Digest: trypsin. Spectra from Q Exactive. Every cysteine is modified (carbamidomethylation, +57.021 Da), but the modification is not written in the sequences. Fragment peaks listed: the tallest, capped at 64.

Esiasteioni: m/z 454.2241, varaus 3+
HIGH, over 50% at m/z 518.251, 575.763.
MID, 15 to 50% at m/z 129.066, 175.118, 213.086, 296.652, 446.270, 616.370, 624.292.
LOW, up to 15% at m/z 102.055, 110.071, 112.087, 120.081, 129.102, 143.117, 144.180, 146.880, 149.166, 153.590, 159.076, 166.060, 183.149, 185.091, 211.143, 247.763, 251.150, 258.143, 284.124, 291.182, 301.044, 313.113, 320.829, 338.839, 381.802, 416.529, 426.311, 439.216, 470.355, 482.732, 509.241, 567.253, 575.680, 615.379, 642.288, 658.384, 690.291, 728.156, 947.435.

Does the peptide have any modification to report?
No, nothing to report.

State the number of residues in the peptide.
12 residues.

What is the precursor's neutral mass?
The expression (m/z − 1.00728) × 3 evaluates to 1359.650 Da.

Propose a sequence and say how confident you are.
{"LPDASGIDTCRR": "99%"}

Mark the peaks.
175.118 [y1]; 296.652 [y4++]; 439.216 [y7++]; 482.732 [y8++]; 518.251 [y9++]; 575.763 [y10++]; 624.292 [y11++]; 416.529 [y11+++]; 211.143 [b2]; 690.291 [y5-NH3]; 947.435 [y8-NH3]; 509.241 [y9-H2O++]; 567.253 [y10-NH3++]; 183.149 [a2]; 159.076 [int AS]; 185.091 [int PD-CO]; 213.086 [int PD]; 258.143 [int SGI]; 284.124 [int PDA]; 112.087 [imm R-NH3]